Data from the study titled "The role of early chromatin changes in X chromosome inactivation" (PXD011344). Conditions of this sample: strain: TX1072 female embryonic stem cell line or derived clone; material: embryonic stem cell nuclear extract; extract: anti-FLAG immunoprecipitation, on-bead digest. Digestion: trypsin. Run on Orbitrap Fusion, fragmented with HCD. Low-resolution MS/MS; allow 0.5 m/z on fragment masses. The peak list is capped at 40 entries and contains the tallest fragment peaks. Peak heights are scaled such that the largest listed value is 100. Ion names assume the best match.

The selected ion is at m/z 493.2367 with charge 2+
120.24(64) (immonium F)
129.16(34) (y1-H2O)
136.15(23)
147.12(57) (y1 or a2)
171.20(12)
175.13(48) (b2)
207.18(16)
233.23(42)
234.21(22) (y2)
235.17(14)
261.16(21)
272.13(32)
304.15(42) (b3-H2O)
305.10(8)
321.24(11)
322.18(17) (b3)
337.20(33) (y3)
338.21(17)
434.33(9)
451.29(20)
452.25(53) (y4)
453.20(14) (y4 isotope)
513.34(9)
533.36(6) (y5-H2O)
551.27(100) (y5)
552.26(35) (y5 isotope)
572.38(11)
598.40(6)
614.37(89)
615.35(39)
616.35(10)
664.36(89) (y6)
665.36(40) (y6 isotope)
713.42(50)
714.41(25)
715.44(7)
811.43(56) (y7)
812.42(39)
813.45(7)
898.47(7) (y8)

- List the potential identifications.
  SSFLVDCSK (very high)

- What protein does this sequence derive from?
  Filamin-B (Flnb, Q80X90), residues 2531 to 2539.

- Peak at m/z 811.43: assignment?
  The identity of the m/z 811.43 peak is y7: the last 7 residues (FLVDCSK), charge 1+.